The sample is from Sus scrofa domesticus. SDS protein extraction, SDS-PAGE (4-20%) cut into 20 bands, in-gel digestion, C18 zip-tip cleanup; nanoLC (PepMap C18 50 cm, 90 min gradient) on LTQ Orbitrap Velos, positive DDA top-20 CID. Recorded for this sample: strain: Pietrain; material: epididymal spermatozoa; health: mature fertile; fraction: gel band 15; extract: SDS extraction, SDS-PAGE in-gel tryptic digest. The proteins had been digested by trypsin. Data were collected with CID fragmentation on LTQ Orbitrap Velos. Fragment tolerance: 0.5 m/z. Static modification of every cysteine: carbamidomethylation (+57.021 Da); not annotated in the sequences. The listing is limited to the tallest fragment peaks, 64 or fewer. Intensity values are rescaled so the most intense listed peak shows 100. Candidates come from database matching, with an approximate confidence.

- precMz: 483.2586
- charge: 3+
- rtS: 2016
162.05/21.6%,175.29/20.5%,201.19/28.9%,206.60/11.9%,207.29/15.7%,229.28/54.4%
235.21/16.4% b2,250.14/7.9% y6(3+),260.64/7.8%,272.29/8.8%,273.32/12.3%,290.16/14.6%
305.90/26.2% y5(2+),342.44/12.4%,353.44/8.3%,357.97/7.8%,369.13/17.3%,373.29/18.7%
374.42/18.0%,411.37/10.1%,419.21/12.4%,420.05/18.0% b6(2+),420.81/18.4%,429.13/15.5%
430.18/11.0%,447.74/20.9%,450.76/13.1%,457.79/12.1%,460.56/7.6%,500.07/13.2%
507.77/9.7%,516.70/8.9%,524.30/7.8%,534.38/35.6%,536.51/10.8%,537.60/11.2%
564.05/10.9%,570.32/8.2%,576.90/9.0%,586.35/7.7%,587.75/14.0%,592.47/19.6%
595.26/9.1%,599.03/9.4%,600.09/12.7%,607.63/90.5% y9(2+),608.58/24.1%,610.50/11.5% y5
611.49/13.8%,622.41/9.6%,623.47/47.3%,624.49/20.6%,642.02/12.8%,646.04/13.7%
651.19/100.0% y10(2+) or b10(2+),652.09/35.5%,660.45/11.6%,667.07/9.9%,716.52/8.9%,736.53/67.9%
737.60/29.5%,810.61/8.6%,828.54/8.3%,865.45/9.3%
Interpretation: FSFYRHHVNLK, probability 90%
Mods: none
Calculated mass: 1446.7521 Da
Matched intensity: 23%
Backbone bonds with an ion: 3 of 10
Neutral mass: 1446.754 Da
Order not fixed by the main ion series: F1-S2, F3-R5, H7-K11